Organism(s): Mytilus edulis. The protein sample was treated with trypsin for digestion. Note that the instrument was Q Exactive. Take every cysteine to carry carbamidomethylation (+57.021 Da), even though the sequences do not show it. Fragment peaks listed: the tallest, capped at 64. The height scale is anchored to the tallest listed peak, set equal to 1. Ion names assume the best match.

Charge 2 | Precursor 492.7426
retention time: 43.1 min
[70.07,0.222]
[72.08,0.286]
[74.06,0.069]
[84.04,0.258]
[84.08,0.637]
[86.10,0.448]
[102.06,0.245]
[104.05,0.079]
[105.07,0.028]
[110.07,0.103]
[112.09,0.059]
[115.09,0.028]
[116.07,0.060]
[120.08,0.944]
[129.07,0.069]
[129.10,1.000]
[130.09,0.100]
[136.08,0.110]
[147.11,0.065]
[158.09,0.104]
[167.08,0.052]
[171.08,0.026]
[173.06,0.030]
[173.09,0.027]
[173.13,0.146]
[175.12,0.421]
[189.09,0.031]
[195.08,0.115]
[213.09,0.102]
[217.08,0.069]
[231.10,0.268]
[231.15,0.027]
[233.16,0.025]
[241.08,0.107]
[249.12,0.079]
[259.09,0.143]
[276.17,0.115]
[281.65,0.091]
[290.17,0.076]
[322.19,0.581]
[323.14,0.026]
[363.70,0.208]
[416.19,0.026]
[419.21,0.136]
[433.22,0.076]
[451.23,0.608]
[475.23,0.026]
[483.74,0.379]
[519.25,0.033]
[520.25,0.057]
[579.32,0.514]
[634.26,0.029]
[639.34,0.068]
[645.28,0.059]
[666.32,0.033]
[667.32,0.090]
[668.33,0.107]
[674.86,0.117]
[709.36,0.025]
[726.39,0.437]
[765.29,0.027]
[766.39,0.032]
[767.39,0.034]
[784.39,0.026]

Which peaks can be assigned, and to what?
y1 +R: 175.12
y2 +F: 322.19
y3 +E: 451.23
y4 +K: 579.32
y4^2+: 290.17
y5 +F: 726.39
y5^2+: 363.70
b2 +EE: 259.09
y1-17: 158.09
y3-18: 433.22
y4-17^2+: 281.65
y5-17: 709.36
y6-18^2+: 419.21
b2-18: 241.08
b5-18: 645.28
a1: 102.06
a2: 231.10
precursor-18^2+: 483.74
FK internal: 276.17
immonium E-18: 84.04
immonium K-17: 84.08
immonium R-17: 112.09
immonium F: 120.08

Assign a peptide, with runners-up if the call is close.
EEFKEFR (99%)

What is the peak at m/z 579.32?
m/z 579.32 is assigned as y4, that is, the last 4 residues (KEFR), charge 1+.